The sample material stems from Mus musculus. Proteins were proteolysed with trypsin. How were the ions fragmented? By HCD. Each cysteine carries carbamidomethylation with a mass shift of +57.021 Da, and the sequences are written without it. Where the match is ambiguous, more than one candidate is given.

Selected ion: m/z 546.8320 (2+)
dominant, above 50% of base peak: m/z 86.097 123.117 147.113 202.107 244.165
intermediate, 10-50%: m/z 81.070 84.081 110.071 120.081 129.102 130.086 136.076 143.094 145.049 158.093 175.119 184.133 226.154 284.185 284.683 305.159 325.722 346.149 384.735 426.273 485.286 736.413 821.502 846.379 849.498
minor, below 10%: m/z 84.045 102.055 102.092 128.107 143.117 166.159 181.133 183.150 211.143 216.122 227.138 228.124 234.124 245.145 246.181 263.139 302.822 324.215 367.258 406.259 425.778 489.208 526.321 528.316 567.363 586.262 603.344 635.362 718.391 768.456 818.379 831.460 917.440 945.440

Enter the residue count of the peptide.
The peptide is 9 residues long.

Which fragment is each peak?
- y1, 147.113
- y2, 244.165
- b5, 635.362
- b6, 736.413
- b7, 849.498
- y1-H2O, 129.102
- y1-NH3, 130.086
- y2-H2O, 226.154
- y2-NH3, 227.138
- a7, 821.502
- imm(K-NH3), 84.081
- imm(L/I), 86.097
- imm(F), 120.081

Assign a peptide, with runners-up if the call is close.
RIAFFTLPK - 0.98